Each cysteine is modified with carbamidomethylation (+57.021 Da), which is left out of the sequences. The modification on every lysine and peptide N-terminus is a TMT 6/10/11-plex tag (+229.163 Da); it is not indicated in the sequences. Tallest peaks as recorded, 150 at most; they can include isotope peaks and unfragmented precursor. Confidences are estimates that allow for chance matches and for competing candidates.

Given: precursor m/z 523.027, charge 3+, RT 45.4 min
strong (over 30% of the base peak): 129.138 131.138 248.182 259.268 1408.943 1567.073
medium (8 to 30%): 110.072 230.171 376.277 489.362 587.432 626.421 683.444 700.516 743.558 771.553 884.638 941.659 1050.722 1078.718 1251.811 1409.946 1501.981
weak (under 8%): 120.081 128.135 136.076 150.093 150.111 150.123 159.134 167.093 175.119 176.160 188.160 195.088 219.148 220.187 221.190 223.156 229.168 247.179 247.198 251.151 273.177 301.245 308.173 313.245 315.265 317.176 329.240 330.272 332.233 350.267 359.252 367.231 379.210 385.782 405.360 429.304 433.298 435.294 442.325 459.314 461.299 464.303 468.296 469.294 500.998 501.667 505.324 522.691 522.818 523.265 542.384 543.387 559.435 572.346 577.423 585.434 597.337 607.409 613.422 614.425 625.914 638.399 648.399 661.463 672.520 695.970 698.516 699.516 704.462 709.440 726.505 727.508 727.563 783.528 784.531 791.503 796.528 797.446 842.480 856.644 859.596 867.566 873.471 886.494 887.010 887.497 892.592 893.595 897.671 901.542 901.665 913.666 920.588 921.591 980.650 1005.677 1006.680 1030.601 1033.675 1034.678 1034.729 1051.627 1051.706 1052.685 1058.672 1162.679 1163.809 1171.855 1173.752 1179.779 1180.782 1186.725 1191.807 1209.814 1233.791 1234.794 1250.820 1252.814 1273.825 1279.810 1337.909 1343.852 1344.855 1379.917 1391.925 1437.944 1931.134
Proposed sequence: KLALGHIK - very high
Share of listed intensity explained: 51%
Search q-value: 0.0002
Protein: Aspartokinase 1 (dapG, Q04795)
Residues: 20-27
Species: Bacillus subtilis
Neutral mass: 1566.059 Da
Stretches of unproven order: none
Peak labels:
immonium H 110.072
tag reporter 128.135
tag reporter 129.138
tag reporter 131.138
cleaved tag 230.171
int. LGH 308.173
y1-NH3 359.252
y1 376.277
int. ALGH 379.210
y2 489.362
a1 559.435
b1 587.432
y3 626.421
a2 672.520
y4 683.444
b2 700.516
a3 743.558
b3 771.553
y5 796.528
a4 856.644
y6 867.566
b4 884.638
a5 913.666
b5 941.659
y7 980.650
a6 1050.722
b6 1078.718
a7 1163.809
b7 1191.807
parent 1567.073

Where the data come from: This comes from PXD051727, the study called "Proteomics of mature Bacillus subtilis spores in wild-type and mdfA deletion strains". The biological material was derived from Bacillus subtilis PY79. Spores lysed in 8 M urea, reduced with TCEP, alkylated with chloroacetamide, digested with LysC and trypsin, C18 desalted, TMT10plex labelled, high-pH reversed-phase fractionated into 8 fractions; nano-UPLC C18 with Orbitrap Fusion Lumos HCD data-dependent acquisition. Recorded for this sample: strain: PY79; material: mature spores; extract: high pH reversed-phase peptide fraction; fraction: 8. The digestion used trypsin.